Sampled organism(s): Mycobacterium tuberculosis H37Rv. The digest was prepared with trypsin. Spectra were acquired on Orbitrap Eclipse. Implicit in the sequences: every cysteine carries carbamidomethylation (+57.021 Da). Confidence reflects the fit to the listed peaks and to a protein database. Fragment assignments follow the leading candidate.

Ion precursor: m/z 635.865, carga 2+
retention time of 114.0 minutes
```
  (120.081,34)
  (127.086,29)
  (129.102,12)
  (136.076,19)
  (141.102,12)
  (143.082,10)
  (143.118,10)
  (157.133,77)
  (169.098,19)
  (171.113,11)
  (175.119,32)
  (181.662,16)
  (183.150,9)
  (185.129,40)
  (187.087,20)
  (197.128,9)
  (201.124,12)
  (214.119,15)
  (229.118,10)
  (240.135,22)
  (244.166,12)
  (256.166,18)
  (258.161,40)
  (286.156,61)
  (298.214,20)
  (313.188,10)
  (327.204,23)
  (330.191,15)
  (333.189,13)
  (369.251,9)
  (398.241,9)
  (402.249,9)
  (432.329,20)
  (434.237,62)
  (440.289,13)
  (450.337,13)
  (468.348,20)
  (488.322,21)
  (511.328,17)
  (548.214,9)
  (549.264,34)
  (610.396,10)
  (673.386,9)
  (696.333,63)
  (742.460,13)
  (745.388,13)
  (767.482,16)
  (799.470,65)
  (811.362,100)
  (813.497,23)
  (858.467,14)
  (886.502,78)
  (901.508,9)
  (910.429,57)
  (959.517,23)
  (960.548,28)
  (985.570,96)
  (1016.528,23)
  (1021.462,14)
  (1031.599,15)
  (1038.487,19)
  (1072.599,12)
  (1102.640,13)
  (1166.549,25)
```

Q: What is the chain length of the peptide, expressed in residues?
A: 11 residues in total.

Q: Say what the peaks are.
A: 175.119 [y1] | 258.161 [a2] | 286.156 [b2] | 488.322 [y4] | 799.470 [y7] | 886.502 [y8] | 985.570 [y9]

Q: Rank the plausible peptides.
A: VWVSPVDTIVR
Confidence: very high
Likely co-fragmented peptide: AILAAAVEGAQVDFDTASR, 3+, precursor 635.66. Ions: 185.129 [b2] | 298.214 [b3] | 333.189 [y3] | 369.251 [b4] | 434.237 [y4] | 440.289 [b5] | 511.328 [b6] | 549.264 [y5] | 610.396 [b7] | 696.333 [y6] | 811.362 [y7] | 910.429 [y8] | 1038.487 [y9] | 1166.549 [y11]